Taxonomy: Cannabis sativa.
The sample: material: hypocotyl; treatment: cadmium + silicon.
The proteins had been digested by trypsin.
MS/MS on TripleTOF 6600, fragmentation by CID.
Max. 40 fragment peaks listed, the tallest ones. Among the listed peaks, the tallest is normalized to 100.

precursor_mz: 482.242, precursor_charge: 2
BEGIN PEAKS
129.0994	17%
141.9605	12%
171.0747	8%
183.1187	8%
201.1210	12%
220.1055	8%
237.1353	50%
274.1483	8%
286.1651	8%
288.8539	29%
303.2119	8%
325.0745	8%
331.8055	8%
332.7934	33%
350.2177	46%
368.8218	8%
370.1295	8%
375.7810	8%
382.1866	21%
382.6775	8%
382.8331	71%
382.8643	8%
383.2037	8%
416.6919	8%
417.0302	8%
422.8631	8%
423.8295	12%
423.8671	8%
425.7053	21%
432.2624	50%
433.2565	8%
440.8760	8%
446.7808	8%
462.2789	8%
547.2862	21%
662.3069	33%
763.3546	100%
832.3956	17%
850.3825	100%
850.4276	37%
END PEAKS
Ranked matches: {"ISTDDERK": "99%"}
Formula: C38H66N12O17; Matched intensity: 46%; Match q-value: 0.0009; Observed mass: 962.469 Da
Fragment matches:
201.1210: b2
274.1483: y4^2
303.2119: y2
382.1866: y6^2
416.6919: y7-H2O^2
425.7053: y7^2
432.2624: y3
547.2862: y4
662.3069: y5
763.3546: y6
832.3956: y7-H2O
850.3825: y7